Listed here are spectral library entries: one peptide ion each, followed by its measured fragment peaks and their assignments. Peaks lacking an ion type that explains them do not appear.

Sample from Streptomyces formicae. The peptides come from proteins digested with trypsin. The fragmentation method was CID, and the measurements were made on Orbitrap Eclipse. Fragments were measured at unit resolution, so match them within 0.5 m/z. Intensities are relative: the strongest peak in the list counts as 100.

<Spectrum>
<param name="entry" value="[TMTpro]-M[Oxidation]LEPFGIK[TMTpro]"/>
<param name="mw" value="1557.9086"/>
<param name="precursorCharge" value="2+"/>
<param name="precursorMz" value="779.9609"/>
<moz>451.31 452.24 565.40 621.40 694.40 770.92 865.58 938.49 994.59 1107.72 1108.59</moz>
<abundance>33 17 18 20 76 23 100 13 17 28 40</abundance>
<ann>"y1" "b1" "b2" "y3" "b3" "precursor-H2O^2" "y5" "b5" "y6" "y7" "b7"</ann>
</Spectrum>
Confidence: secure

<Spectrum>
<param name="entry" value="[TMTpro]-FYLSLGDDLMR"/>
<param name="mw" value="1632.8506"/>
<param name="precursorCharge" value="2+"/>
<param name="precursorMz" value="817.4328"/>
<moz>419.29 452.33 534.37 535.24 615.34 728.43 906.43 907.46 1019.57 1100.60 1182.48 1215.52</moz>
<abundance>59 59 100 42 52 41 44 32 21 33 34 39</abundance>
<ann>"y3" "b1" "y4" "y4 13C" "b2" "b3" "y8" "y8 13C" "y9" "b7" "y10" "b8"</ann>
</Spectrum>
Confidence: secure

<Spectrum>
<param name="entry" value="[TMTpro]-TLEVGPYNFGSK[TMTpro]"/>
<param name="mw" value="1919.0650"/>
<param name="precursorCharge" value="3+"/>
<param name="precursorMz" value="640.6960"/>
<moz>428.75 451.30 519.37 532.75 538.36 558.84 577.39 587.29 589.99 595.42 596.38 648.44 663.38 691.86 735.41 742.48 743.49 747.50 748.52 804.52 805.47 856.50 1064.56 1065.58 1178.62</moz>
<abundance>4 30 3 5 17 10 9 11 13 62 9 12 100 13 12 12 3 23 5 14 4 5 9 3 3</abundance>
<ann>"y5^2" "y1 or b6^2" "b2" "b7^2" "y2" "y7^2" "y3-H2O" "y8^2" "b8^2" "y3" "y3 13C" "b3" "b9^2" "b10^2" "b11^2" "y4" "y4 13C" "b4" "b4 13C" "b5" "b5 13C" "y5" "b7" "b7 13C" "b8"</ann>
</Spectrum>
Confidence: secure